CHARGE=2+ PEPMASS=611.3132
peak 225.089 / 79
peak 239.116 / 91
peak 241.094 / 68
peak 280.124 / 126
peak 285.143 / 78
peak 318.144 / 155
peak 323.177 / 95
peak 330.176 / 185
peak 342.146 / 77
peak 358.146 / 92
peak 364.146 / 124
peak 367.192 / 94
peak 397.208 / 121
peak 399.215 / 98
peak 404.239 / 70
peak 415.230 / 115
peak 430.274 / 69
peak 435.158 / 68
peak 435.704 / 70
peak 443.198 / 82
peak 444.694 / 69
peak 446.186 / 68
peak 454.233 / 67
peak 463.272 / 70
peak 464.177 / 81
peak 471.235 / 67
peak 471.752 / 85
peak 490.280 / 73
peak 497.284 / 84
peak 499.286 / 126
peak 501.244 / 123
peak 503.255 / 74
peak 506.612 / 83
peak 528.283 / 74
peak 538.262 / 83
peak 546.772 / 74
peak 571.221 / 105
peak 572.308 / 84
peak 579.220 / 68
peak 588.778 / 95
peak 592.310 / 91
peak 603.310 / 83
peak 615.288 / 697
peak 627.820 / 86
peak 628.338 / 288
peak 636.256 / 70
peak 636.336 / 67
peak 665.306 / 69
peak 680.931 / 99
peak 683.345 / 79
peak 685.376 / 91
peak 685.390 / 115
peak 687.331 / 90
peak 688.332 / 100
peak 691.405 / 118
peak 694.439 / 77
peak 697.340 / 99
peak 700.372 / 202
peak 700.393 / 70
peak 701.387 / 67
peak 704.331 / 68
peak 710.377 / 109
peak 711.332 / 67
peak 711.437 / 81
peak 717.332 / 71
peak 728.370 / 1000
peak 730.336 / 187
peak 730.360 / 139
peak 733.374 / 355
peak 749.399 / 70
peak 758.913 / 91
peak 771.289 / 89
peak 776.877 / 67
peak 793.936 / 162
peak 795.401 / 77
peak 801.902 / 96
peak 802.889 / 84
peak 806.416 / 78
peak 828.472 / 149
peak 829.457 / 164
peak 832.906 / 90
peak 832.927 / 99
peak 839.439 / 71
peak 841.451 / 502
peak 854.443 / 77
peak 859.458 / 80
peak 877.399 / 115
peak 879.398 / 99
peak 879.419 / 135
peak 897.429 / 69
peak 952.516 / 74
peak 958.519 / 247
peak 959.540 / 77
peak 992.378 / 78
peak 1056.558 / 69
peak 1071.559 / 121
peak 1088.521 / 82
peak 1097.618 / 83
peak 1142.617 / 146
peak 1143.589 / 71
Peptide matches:
1) HTVYNIITNF (confident)
Elemental formula: C57H84N14O16 | Monoisotopic mass: 1220.6190 Da | Error: -5.8 ppm | Matched intensity: 26% | Bond coverage: 7 of 9 | Taxon: Homo sapiens | Measured neutral mass: 1220.612 Da | Order taken from the database: H1-T2, V3-Y4
Marked peaks:
| m/z | ion |
|---|---|
| 239.116 | b2+ |
| 280.124 | y2+ |
| 364.146 | y3-NH3+ |
| 471.752 | b8++ |
| 501.244 | b4+ |
| 615.288 | b5+ |
| 700.372 | a6+ |
| 711.332 | b6-NH3+ |
| 728.370 | b6+ |
| 841.451 | b7+ |
| 1056.558 | b9+ |

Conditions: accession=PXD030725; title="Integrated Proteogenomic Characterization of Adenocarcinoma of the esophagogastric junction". The sample was taken from Homo sapiens. Conditions of this sample: material: esophagogastric junction tissue. Protein cleavage by trypsin. MS used: autoflex.